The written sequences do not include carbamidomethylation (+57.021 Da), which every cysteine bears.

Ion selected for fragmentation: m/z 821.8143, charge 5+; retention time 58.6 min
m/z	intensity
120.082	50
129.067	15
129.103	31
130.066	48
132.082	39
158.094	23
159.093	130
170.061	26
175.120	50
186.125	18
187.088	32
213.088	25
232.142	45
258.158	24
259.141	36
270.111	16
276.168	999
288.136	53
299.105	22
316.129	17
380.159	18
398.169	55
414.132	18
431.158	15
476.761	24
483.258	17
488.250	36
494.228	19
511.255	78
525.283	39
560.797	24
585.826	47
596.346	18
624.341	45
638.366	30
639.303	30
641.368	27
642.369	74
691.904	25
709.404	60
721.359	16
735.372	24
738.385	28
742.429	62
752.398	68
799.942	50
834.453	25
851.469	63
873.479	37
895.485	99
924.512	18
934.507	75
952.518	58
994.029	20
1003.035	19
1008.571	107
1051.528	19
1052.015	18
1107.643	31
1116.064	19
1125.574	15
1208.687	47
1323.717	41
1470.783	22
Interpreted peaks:
mz,ion
120.082,imm. F
158.094,y1-NH3
159.093,imm. W
175.120,y1
186.125,int GK
213.088,int PD
258.158,y2-H2O
259.141,y2-NH3
270.111,int PDG
276.168,y2
288.136,int TW
316.129,int WE
398.169,int PDGQ
431.158,int WED
483.258,a5
488.250,y4
494.228,b5-NH3
511.255,b5
585.826,y10^2
596.346,a6
624.341,b6
642.369,y11^2
691.904,y12^2
735.372,b7-NH3
742.429,y13^2
752.398,b7
799.942,y14^2
851.469,b8
873.479,y15^2
934.507,b9-H2O
952.518,b9
994.029,y18-H2O^2
1003.035,y18^2
1116.064,y20-H2O^2
Top hit: LPDGQLQVTWEDSTTGKEDTGTFDTVLWAIGRVPDTR (90%)
Elemental formula: C180H278N48O62
Bonds covered: 15 of 36
From protein: Thioredoxin reductase 2, mitochondrial (TXNRD2, Q9NNW7)
Position in protein: 287-323
Organism: Homo sapiens

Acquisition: Sample species: Homo sapiens. Proteins were cut into peptides with trypsin. Tandem mass spectra were obtained by HCD.